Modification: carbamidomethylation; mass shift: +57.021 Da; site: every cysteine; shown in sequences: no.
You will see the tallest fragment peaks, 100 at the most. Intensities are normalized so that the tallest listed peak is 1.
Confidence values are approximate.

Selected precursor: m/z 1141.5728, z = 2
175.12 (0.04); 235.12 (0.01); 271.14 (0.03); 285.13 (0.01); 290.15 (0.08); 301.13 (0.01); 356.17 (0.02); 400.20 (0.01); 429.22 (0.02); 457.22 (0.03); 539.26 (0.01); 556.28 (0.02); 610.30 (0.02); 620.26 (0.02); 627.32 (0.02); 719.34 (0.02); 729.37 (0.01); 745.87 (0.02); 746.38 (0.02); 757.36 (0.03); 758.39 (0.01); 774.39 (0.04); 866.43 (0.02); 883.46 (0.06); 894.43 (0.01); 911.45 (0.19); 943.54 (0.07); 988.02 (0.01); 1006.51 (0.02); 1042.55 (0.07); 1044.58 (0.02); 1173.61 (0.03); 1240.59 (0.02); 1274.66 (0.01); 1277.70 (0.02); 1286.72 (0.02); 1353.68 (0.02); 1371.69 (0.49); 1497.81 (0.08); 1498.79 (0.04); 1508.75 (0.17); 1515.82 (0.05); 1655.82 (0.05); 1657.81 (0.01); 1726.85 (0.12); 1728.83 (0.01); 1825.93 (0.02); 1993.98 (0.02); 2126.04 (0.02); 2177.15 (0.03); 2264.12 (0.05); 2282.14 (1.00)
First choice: GVNWVAFHPTMPLIVSGADDR
Confidence in the match: 0.99
Alternative assignments: none close
Modifications: none
Elemental formula: C103H156N28O29S
Precursor mass error: -0.1 ppm
Share of listed intensity explained: 85%
Cleavages seen: 12 of 20
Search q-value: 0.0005
Protein's organism: Nematostella vectensis
Neutral mass: 2281.131 Da
Stretches of unproven order: G1-V2, P9-M11, P12-I14, S16-D19
Marked peaks: y1 (175.12), y2 (290.15), y6 (620.26), y7 (719.34), y10 (1042.55), y13 (1371.69), y14 (1508.75), y15 (1655.82), y16 (1726.85), y17 (1825.93), y18(2+) (1006.51), y19 (2126.04), b3 (271.14), b4 (457.22), b5 (556.28), b6 (627.32), b7 (774.39), b8 (911.45), b11 (1240.59), y13-H2O (1353.68), y14-H2O(2+) (745.87), y18-H2O (1993.98), b5-NH3 (539.26), b6-NH3 (610.30), b7-NH3 (757.36), b8-NH3 (894.43), a4 (429.22), a8 (883.46), precursor (2282.14), int. HP (235.12), int. FH (285.13), int. NW (301.13), int. AFH (356.17), int. VNW (400.20)

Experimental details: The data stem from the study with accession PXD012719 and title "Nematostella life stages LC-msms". organism=Nematostella vectensis. Proteins were digested with trypsin. The instrument in this experiment was Q Exactive. These are deconvoluted peaks, so an ion of higher charge, the precursor included, can appear at its 1+ m/z.